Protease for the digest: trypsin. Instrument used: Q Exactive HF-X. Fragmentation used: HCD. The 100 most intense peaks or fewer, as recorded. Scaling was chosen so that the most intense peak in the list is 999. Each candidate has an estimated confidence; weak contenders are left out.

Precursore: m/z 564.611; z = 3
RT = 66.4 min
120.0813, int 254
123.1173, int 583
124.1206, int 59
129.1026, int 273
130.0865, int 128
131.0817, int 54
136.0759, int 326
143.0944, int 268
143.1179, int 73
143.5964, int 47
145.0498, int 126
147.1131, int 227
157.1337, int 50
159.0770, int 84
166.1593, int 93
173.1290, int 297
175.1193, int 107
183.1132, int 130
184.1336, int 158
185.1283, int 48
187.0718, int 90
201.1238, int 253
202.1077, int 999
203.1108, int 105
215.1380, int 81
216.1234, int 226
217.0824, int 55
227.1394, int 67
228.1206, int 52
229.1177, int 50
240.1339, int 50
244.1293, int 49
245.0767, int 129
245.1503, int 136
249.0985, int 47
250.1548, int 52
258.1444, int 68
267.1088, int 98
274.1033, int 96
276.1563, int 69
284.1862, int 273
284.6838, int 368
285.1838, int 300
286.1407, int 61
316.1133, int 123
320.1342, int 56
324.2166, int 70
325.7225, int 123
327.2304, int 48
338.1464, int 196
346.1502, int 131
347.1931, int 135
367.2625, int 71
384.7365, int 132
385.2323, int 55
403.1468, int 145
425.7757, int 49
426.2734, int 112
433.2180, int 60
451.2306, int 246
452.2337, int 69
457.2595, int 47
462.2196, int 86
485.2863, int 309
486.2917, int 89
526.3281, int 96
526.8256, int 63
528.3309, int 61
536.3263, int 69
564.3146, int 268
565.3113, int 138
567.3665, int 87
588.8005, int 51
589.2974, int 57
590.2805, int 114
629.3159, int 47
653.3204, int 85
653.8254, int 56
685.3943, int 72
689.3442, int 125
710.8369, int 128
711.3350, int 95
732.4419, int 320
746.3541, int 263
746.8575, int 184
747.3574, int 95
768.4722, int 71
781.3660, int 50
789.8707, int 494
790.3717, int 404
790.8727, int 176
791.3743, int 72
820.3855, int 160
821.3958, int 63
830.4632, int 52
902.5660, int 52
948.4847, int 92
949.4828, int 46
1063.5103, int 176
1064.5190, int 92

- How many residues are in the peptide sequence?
  15 amino acid residues.

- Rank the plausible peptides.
  LSADEIDKMVQDAEK
Estimated confidence: near certain, 99%

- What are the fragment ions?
  789.8707: y14 2+; 790.3717: y14 2+ M+1; 173.1290: a2; 129.1026: y1-H2O; 746.3541: y13 2+; 201.1238: b2; 147.1131: y1; 746.8575: y13 2+ M+1; 790.8727: y14 2+ M+2; 1063.5103: y9; 820.3855: y7; 403.1468: internal SADE; 347.1931: y3; 183.1132: b2-H2O; 130.0865: y1-NH3; 710.8369: y12 2+; 689.3442: y6; 316.1133: internal ADE; 590.2805: y5; 274.1033: internal SAD; 711.3350: y12 2+ M+1; 747.3574: y13 2+ M+2; 1064.5190: y9 M+1; 948.4847: y8; 462.2196: y4; 653.3204: y11 2+; 791.3743: y14 2+ M+3; 276.1563: y2; 258.1444: y2-H2O; 821.3958: y7 M+1; 589.2974: y10 2+ M+1; 653.8254: y11 2+ M+1; 588.8005: y10 2+; 629.3159: b6; 949.4828: y8 M+1

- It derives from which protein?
  Molecular chaperones HSP70/HSC70, HSP70 superfamily (HSP, D7FNT3), residues 542 to 556.

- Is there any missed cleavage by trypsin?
  Uncut after K8; total 1.

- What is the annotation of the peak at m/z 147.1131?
  Peak m/z 147.1131 -> y1: the last residue (K), charge 1+.

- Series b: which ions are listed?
  b2 and b6.